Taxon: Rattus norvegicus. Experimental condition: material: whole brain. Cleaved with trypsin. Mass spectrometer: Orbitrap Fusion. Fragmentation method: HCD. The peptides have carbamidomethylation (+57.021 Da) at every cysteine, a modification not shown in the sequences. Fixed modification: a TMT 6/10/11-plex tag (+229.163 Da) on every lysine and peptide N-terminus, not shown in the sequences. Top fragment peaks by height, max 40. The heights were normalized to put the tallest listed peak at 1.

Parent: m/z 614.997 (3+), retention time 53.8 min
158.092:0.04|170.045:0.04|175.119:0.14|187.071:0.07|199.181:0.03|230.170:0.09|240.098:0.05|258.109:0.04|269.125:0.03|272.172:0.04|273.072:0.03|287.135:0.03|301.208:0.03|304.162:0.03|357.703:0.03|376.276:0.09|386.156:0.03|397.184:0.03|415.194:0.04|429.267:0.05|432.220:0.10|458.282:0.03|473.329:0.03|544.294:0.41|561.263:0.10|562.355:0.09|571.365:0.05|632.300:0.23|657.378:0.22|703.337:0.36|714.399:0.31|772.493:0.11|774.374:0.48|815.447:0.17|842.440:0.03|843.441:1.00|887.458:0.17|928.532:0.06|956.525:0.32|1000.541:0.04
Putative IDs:
  AQDLGELLAAAEQER: confident
PTMs: only the fixed ones
Theoretical neutral mass: 1841.9686 Da
Explained intensity: 87%
Cleavages seen: 14 of 14
Fragment annotation: y1 = 175.119; y2 = 304.162; y3 = 432.220; y4 = 561.263; y5 = 632.300; y6 = 703.337; y7 = 774.374; y8 = 887.458; y9 = 1000.541; b1 = 301.208; b2 = 429.267; b3 = 544.294; b4 = 657.378; b5 = 714.399; b6 = 843.441; b7 = 956.525; y1-NH3 = 158.092; y2-NH3 = 287.135; y3-NH3 = 415.194; a6 = 815.447; a7 = 928.532; GE internal = 187.071; EQ-H2O internal = 240.098; EQ internal = 258.109; tag ion = 230.170